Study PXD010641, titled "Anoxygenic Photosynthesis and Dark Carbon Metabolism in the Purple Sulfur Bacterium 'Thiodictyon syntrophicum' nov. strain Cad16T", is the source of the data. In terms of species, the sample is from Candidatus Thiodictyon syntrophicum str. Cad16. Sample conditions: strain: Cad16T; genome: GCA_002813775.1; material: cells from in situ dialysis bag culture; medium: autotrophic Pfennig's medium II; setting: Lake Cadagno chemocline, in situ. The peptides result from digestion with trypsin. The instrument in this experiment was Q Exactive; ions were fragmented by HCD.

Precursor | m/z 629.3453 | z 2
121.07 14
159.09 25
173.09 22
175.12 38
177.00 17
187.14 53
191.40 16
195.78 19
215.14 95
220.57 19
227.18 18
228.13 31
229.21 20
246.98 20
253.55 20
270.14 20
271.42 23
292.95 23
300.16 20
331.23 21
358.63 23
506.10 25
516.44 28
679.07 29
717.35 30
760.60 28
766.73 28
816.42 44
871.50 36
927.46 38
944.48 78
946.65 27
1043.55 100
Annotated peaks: 1043.55 -> y9+, 215.14 -> b2+, 944.48 -> y8+, 187.14 -> a2+, 816.42 -> y7+, 175.12 -> y1+, 927.46 -> y8-NH3+, 228.13 -> int(VQ), 717.35 -> y6+, 300.16 -> int(DAL)
Shortlist: {"TLVQVQDALDR": "99%"}
Mods: none; Elemental formula: C53H92N16O19; Cleavages seen: 5 of 10; Protein: Alpha/beta hydrolase (THSYN_30775, A0A2K8UIC7); Residues: 642-652; Organism: Candidatus Thiodictyon; Order not fixed by the main ion series: T1-L2, Q6-D10